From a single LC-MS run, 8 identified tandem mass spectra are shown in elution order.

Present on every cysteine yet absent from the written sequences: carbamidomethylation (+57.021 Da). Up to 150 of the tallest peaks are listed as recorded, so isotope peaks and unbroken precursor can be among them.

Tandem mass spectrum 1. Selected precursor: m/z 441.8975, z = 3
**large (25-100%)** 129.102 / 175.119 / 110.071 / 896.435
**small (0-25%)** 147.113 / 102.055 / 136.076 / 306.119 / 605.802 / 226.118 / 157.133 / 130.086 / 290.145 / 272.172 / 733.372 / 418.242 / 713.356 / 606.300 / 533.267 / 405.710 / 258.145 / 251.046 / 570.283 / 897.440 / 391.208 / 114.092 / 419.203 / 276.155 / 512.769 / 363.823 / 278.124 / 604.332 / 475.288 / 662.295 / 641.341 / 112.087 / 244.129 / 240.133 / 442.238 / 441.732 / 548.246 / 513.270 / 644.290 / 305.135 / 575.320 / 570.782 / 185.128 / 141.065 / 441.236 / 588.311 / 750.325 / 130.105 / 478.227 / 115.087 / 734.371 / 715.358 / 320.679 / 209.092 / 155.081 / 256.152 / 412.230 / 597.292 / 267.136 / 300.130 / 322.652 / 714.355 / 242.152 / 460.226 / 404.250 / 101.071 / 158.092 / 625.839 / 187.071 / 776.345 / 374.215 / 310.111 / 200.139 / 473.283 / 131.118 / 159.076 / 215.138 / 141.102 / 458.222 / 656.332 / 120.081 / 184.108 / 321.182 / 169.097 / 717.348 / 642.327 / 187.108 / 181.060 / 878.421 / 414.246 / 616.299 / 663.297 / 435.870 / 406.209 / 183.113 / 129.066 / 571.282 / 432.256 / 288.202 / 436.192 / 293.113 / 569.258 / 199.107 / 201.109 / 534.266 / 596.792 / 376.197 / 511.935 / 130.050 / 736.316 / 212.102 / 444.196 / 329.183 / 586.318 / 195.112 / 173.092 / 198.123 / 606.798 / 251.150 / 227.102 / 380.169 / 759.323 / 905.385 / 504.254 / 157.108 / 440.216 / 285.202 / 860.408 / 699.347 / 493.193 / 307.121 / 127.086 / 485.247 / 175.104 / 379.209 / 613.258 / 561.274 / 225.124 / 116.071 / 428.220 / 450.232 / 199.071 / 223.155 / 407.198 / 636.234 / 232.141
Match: LADKYEEAKEK
Assignment confidence: 99%
Identified fragments: 102.055 (E immonium); 129.102 (y1-H2O); 130.086 (y1-NH3); 130.105 (y1-H2O 13C); 136.076 (Y immonium); 147.113 (y1); 157.133 (a2); 185.128 (b2); 258.145 (y2-H2O); 276.155 (y2); 329.183 (EAK internal); 404.250 (y3); 458.222 (EEAK internal); 475.288 (y4); 478.227 (ADKY internal); 493.193 (YEEA internal); 504.254 (y8-NH3^2); 512.769 (y8^2); 513.270 (y8^2 13C); 561.274 (y9-H2O^2); 570.283 (y9^2); 570.782 (y9^2 13C); 571.282 (y9^2 13C2); 586.318 (y5-H2O); 596.792 (y10-H2O^2); 597.292 (y10-NH3^2); 604.332 (y5); 605.802 (y10^2); 606.300 (y10^2 13C); 606.798 (y10^2 13C2); 715.358 (y6-H2O); 733.372 (y6); 734.371 (y6 13C); 878.421 (y7-H2O); 896.435 (y7); 897.440 (y7 13C)

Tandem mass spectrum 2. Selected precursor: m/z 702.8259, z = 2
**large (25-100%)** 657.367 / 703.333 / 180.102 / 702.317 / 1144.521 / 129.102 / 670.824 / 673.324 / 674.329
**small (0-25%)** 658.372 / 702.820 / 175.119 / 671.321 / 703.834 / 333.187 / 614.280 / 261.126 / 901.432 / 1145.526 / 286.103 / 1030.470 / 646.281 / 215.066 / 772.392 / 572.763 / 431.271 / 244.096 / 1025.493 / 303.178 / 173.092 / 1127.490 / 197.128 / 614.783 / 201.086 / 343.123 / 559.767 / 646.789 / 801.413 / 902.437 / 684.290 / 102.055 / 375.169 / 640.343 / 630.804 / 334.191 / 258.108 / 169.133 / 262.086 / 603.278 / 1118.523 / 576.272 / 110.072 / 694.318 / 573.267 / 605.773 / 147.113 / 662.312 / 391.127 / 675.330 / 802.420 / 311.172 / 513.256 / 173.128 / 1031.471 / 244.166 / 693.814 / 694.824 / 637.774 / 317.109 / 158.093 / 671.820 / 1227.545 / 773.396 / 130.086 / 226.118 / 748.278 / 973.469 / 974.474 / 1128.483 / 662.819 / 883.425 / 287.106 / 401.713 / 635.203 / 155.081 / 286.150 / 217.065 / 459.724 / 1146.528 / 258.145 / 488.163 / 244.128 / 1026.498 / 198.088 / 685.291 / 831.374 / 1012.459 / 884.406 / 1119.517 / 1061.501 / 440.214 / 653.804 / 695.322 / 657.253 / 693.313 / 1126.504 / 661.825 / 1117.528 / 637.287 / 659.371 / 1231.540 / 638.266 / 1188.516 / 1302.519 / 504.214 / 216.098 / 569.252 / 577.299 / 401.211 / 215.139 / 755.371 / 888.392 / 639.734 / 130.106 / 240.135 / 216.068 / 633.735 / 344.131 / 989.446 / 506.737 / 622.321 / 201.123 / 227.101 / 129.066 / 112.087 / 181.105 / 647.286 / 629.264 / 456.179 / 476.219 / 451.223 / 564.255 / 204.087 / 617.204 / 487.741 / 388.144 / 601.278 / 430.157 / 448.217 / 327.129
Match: IM(ox)NEEDPEKQR
Assignment confidence: 99%
Identified fragments: 102.055 (E immonium); 112.087 (R-NH3 immonium); 158.093 (y1-NH3); 175.119 (y1); 197.128 (b2-CH4SO); 227.101 (PE internal); 240.135 (EK-H2O internal); 258.145 (EK internal); 261.126 (b2); 262.086 (M(ox)N internal); 286.150 (y2-NH3); 303.178 (y2); 311.172 (b3-CH4SO); 375.169 (b3); 391.127 (M(ox)NE internal); 431.271 (y3); 440.214 (b4-CH4SO); 451.223 (y7^2); 476.219 (a4); 488.163 (NEED internal); 504.214 (b4); 506.737 (y8-H2O^2); 564.255 (y9-NH3^2); 569.252 (b5-CH4SO); 572.763 (y9^2); 573.267 (y9^2 13C); 614.280 (y10-CH4SO^2); 614.783 (y10-CH4SO^2 13C); 637.774 (y10-NH3^2); 640.343 (y5-NH3); 646.281 (y10^2); 657.367 (y5); 658.372 (y5 13C); 659.371 (y5 13C2); 670.824 (precursor-CH4SO^2); 671.321 (precursor-CH4SO^2 13C); 671.820 (precursor-CH4SO^2 13C2); 693.814 (precursor-H2O^2); 694.318 (precursor-H2O^2 13C); 694.824 (precursor-H2O^2 13C2); 695.322 (precursor-H2O^2 13C3); 702.820 (precursor^2); 748.278 (b6); 755.371 (y6-NH3); 772.392 (y6); 773.396 (y6 13C); 883.425 (y7-H2O); 884.406 (y7-NH3); 901.432 (y7); 902.437 (y7 13C); 1012.459 (y8-H2O); 1030.470 (y8); 1031.471 (y8 13C); 1126.504 (y9-H2O); 1127.490 (y9-NH3); 1144.521 (y9); 1145.526 (y9 13C); 1146.528 (y9 13C2)

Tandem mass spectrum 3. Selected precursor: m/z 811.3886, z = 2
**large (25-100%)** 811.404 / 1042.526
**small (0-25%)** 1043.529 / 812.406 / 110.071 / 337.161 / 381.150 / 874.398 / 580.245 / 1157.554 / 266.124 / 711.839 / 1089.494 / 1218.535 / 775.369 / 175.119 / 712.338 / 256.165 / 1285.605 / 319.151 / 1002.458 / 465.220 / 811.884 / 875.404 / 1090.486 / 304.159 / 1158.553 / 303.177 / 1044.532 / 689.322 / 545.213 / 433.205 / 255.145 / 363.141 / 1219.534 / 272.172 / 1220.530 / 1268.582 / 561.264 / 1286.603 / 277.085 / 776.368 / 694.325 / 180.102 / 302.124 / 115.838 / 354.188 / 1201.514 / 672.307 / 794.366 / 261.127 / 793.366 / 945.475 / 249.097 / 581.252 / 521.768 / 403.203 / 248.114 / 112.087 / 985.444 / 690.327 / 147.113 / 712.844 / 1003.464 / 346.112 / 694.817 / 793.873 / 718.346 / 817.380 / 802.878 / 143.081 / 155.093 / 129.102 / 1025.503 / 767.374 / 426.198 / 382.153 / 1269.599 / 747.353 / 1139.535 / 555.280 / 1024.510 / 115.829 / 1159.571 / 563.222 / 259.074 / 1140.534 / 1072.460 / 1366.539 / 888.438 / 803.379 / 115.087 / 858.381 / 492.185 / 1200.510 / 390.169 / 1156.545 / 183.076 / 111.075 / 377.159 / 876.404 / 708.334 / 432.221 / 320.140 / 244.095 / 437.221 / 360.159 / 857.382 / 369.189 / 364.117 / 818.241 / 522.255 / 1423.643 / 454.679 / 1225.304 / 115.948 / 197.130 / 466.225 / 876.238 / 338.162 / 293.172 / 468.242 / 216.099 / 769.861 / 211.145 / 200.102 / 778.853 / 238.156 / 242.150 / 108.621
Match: AQHQDPGLGGTQEGAR
Assignment confidence: 99%
Identified fragments: 110.071 (H immonium); 111.075 (H immonium 13C); 112.087 (R-NH3 immonium); 175.119 (y1); 183.076 (b2-NH3); 200.102 (b2); 216.099 (GGT internal); 266.124 (QH internal); 303.177 (y3); 319.151 (b3-H2O); 337.161 (b3); 338.162 (b3 13C); 381.150 (HQD internal); 382.153 (HQD internal 13C); 432.221 (y4); 465.220 (b4); 466.225 (b4 13C); 521.768 (y11^2); 563.222 (b5-NH3); 580.245 (b5); 581.252 (b5 13C); 711.839 (y14^2); 712.338 (y14^2 13C); 712.844 (y14^2 13C2); 718.346 (y7); 775.369 (y8); 776.368 (y8 13C); 802.878 (precursor-NH3^2); 803.379 (precursor-NH3^2 13C); 945.475 (y10); 1024.510 (y11-H2O); 1025.503 (y11-NH3); 1042.526 (y11); 1043.529 (y11 13C); 1044.532 (y11 13C2); 1139.535 (y12-H2O); 1140.534 (y12-H2O 13C); 1157.554 (y12); 1158.553 (y12 13C); 1268.582 (y13-NH3); 1285.605 (y13); 1286.603 (y13 13C)
Probably mixed in: AALM(ox)ESQGQQQEER [z=2] - 143.081 (b2); 256.165 (b3); 304.159 (y2); 403.203 (b4); 433.205 (y3); 561.264 (y4); 689.322 (y5); 817.380 (y6); 874.398 (y7); 1002.458 (y8); 1089.494 (y9); 1218.535 (y10)

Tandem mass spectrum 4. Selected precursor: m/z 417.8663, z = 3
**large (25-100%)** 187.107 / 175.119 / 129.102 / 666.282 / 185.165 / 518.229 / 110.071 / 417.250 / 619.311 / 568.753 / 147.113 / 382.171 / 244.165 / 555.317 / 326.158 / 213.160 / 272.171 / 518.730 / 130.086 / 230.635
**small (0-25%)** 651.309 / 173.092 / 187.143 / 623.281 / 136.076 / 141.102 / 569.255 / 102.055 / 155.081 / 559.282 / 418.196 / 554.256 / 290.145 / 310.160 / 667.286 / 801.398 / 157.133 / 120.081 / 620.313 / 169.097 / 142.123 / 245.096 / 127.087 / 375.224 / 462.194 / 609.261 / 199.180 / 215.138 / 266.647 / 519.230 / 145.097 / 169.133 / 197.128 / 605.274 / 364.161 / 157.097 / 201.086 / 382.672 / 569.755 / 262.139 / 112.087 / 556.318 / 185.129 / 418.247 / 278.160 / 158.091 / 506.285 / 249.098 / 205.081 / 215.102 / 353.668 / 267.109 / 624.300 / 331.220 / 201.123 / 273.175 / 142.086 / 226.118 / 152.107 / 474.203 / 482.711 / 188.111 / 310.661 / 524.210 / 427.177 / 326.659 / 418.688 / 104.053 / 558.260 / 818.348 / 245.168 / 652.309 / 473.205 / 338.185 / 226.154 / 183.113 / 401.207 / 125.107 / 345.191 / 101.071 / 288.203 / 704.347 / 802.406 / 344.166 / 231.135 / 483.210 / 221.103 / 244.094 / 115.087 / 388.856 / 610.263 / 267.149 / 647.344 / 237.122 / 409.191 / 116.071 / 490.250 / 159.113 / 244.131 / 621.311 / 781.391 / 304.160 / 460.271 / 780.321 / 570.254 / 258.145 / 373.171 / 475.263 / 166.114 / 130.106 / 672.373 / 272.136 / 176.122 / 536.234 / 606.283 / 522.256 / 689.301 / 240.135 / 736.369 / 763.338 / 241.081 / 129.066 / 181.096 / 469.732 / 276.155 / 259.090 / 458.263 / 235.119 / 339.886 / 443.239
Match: SPEHPVDDIDK
Assignment confidence: 90%
Identified fragments: 102.055 (E immonium); 110.071 (H immonium); 129.102 (y1-H2O); 130.086 (y1-NH3); 130.106 (y1-H2O 13C); 147.113 (y1); 157.097 (a2); 244.131 (y2-H2O); 262.139 (y2); 344.166 (y6-NH3^2); 375.224 (y3); 388.856 (y10^3); 401.207 (y7^2); 469.732 (y8^2); 490.250 (y4); 605.274 (y5); 606.283 (y5 13C); 704.347 (y6); 801.398 (y7); 802.406 (y7 13C)

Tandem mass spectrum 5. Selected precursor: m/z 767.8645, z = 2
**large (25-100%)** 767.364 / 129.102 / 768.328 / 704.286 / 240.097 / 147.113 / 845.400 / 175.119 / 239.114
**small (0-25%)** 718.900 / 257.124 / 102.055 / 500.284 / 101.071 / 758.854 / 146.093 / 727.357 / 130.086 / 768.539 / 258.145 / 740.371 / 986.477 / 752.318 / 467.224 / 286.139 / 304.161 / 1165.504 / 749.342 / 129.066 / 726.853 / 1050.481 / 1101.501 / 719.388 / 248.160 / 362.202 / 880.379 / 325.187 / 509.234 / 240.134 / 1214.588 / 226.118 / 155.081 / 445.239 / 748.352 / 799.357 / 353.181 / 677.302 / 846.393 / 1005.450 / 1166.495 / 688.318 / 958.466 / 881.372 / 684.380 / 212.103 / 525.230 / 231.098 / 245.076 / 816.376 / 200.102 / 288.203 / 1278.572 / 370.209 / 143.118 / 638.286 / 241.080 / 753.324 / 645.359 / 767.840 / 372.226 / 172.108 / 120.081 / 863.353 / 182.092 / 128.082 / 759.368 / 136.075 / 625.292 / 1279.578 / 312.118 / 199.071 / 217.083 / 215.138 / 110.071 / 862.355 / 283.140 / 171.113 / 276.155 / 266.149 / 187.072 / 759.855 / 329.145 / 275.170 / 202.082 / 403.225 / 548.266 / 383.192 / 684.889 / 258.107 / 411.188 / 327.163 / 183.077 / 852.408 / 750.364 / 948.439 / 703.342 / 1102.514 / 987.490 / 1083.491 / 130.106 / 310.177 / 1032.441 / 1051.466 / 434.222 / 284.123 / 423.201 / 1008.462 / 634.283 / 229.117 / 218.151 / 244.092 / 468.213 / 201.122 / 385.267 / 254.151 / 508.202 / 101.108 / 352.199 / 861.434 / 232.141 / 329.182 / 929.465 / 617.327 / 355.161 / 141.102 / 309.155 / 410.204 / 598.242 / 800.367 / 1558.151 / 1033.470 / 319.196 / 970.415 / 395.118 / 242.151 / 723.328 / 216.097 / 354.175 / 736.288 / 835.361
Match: QQIDGLQNEM(ox)SQK
Assignment confidence: 99%
Identified fragments: 101.071 (a1); 101.108 (K immonium); 102.055 (E immonium); 129.102 (y1-H2O); 130.086 (y1-NH3); 130.106 (y1-H2O 13C); 147.113 (y1); 239.114 (b2-H2O); 240.097 (b2-NH3); 257.124 (b2); 258.145 (y2-NH3); 275.170 (y2); 286.139 (IDG internal); 352.199 (b3-H2O); 353.181 (b3-NH3); 362.202 (y3); 370.209 (b3); 445.239 (y4-CH4SO); 467.224 (b4-H2O); 468.213 (b4-NH3); 509.234 (y4); 525.230 (b5-NH3); 638.286 (y5); 688.318 (y6-CH4SO); 752.318 (y6); 753.324 (y6 13C); 758.854 (precursor-H2O^2); 816.376 (y7-CH4SO); 862.355 (y7-H2O); 863.353 (y7-NH3); 880.379 (y7); 929.465 (y8-CH4SO); 1008.462 (b9-H2O); 1033.470 (y9-NH3); 1050.481 (y9); 1165.504 (y10); 1214.588 (y11-CH4SO); 1278.572 (y11); 1279.578 (y11 13C)
Probably mixed in: QAEVANQETKEDLPAENGETK [z=3] - 200.102 (b2); 248.160 (y2); 329.145 (b3); 434.222 (y4); 548.266 (y5); 677.302 (y6); 845.400 (y8)

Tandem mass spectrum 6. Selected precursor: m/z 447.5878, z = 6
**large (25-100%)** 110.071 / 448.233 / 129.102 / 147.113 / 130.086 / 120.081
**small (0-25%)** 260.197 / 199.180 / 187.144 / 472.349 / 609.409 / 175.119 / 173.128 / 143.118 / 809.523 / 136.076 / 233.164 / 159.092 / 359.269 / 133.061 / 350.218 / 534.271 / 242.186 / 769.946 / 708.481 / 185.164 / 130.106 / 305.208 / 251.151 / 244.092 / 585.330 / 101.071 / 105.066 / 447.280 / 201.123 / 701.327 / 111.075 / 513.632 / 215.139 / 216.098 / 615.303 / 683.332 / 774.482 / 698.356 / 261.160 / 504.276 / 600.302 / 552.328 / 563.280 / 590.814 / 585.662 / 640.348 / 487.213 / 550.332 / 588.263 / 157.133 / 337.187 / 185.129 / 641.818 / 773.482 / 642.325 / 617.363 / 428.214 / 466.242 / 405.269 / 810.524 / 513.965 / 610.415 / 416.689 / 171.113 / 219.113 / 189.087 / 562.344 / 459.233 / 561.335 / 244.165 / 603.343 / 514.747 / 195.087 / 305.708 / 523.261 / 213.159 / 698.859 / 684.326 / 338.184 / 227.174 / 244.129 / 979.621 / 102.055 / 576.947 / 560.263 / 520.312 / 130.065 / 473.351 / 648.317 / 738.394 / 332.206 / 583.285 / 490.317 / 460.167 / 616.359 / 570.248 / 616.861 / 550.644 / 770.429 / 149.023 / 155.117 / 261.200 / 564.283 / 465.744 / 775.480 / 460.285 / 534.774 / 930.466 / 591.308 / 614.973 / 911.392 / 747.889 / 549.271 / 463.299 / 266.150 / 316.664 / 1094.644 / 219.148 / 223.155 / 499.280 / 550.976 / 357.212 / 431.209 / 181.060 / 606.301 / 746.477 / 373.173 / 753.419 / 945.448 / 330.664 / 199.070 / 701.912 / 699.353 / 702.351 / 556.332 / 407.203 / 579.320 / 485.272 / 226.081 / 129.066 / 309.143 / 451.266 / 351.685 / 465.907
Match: ILKDQDTLSQHGIHDGLTVHLVIK
Assignment confidence: 99%
Identified fragments: 101.071 (Q immonium); 110.071 (H immonium); 111.075 (H immonium 13C); 129.102 (y1-H2O); 130.086 (y1-NH3); 130.106 (y1-H2O 13C); 147.113 (y1); 199.180 (a2); 227.174 (b2); 242.186 (y2-H2O); 260.197 (y2); 261.200 (y2 13C); 305.208 (y5^2); 305.708 (y5^2 13C); 338.184 (TVH internal); 350.218 (VHL internal); 357.212 (LKD internal); 359.269 (y3); 405.269 (y7^2); 451.266 (LTVH internal); 460.167 (DQDT internal); 463.299 (HLVI internal); 466.242 (LSQH internal); 472.349 (y4); 473.351 (y4 13C); 485.272 (LKDQ internal); 487.213 (KDQD internal); 490.317 (y9^2); 513.632 (y14^3); 513.965 (y14^3 13C); 585.330 (y16^3); 585.662 (y16^3 13C); 609.409 (y5); 610.415 (y5 13C); 616.359 (y11^2); 616.861 (y11^2 13C); 617.363 (y11^2 13C2); 640.348 (b11^2); 708.481 (y6); 769.946 (y14^2); 809.523 (y7); 810.524 (y7 13C); 979.621 (y9); 1094.644 (y10)

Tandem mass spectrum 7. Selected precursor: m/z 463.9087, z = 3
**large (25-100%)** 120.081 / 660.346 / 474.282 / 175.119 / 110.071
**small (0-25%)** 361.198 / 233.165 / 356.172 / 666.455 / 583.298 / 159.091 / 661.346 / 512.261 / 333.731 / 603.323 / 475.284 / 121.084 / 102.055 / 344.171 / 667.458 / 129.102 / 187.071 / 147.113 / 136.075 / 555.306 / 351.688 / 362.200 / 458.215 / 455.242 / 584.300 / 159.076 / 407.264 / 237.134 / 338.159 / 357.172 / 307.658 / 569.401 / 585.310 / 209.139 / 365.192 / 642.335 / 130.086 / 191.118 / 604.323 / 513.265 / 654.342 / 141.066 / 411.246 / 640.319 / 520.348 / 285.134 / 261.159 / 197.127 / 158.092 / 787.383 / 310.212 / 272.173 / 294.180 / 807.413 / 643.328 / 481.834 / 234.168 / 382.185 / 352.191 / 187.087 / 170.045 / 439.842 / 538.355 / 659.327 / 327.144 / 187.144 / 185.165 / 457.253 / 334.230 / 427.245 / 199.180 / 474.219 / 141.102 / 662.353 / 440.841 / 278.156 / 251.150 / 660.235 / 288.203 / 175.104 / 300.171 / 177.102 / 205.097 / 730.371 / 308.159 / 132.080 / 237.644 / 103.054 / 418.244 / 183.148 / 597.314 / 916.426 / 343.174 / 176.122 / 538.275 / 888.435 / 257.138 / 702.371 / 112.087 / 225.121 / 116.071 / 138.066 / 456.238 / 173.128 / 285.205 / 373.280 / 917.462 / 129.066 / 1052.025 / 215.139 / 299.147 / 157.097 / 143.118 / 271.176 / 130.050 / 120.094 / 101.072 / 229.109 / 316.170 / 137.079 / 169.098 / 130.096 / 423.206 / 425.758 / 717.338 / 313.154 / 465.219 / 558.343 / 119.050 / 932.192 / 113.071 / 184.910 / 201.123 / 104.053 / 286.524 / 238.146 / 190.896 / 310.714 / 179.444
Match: AFHVGAFGELWR
Assignment confidence: 99%
Identified fragments: 101.072 (GA-CO internal); 102.055 (E immonium); 110.071 (H immonium); 112.087 (R-NH3 immonium); 120.081 (F immonium); 121.084 (F immonium 13C); 129.066 (GA internal); 129.102 (VG-CO internal); 157.097 (VG internal); 158.092 (y1-NH3); 159.076 (GE-CO internal); 159.091 (W immonium); 175.119 (y1); 176.122 (y1 13C); 177.102 (FG-CO internal); 187.071 (GE internal); 191.118 (a2); 205.097 (FG internal); 209.139 (HV-CO internal); 237.134 (HV internal); 237.644 (y3^2); 238.146 (y3^2 13C); 257.138 (FH-CO internal); 272.173 (LW-CO internal); 285.134 (FH internal); 300.171 (LW internal); 338.159 (b3-H2O); 344.171 (y2-NH3); 356.172 (b3); 357.172 (b3 13C); 361.198 (y2); 362.200 (y2 13C); 365.192 (HVGA internal); 427.245 (a4); 455.242 (b4); 457.253 (y3-NH3); 474.282 (y3); 475.284 (y3 13C); 512.261 (b5); 513.265 (b5 13C); 555.306 (a6); 583.298 (b6); 584.300 (b6 13C); 585.310 (y4-H2O); 603.323 (y4); 604.323 (y4 13C); 642.335 (y5-H2O); 660.346 (y5); 661.346 (y5 13C); 662.353 (y5 13C2); 702.371 (a7); 730.371 (b7); 787.383 (b8); 807.413 (y6); 888.435 (a9); 916.426 (b9); 917.462 (y8-H2O)

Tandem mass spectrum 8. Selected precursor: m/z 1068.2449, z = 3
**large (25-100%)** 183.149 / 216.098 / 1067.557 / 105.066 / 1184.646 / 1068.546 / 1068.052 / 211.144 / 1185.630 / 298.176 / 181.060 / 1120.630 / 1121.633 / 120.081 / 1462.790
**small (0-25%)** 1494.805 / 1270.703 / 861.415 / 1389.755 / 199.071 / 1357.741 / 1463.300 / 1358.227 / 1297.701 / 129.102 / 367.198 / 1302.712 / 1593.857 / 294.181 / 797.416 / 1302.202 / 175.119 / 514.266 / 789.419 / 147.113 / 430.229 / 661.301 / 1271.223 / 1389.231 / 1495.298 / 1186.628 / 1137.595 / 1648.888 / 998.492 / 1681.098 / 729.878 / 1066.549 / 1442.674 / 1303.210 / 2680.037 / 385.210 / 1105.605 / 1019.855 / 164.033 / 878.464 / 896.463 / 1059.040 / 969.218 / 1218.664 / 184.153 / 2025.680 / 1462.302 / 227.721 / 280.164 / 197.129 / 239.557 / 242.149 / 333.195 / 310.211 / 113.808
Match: SQPISSPVILQFGHAETLLPLLSLM(ox)GYFK
Assignment confidence: 90%
Identified fragments: 120.081 (F immonium); 129.102 (y1-H2O); 147.113 (y1); 199.071 (b2-NH3); 216.098 (b2); 280.164 (PIS-H2O internal); 294.181 (y2); 298.176 (PIS internal); 310.211 (PVI internal); 385.210 (PISS internal); 514.266 (y4); 661.301 (y5); 797.416 (y7-CH4SO); 861.415 (y7); 1184.646 (y10); 1297.701 (b12); 1302.202 (y23^2); 1302.712 (y23^2 13C); 1303.210 (y23^2 13C2); 1389.231 (y25^2)

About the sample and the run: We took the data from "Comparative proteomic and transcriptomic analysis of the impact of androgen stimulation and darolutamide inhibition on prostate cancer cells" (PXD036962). Biological source: Homo sapiens. Sample details: strain: VCaP; material: prostate cancer cell line. Proteolysis: trypsin. For these measurements the instrument was Q Exactive Plus and fragmentation was done by HCD.